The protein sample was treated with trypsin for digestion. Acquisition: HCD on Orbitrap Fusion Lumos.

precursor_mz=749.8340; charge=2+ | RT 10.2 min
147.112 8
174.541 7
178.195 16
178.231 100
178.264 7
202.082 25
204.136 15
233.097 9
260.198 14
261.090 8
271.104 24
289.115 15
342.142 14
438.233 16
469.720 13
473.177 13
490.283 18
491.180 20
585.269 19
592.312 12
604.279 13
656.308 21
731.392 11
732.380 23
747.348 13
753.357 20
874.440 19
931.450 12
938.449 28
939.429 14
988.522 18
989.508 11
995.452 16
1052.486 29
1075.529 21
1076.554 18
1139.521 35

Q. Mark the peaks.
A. y1 (147.112), b2 (202.082), y2 (204.136), b3-H2O (271.104), b3 (289.115), b4-H2O (342.142), y4 (438.233), y9++ (469.720), y5 (585.269), y6-CH4SO (592.312), y6 (656.308), y9-CH4SO (874.440), y9 (938.449), y10 (995.452), y11 (1052.486), y12 (1139.521)

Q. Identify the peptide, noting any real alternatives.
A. SNSASGGPGQAM[Oxidation]SFGK
Match probability: 99%

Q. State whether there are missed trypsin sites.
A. The peptide contains none.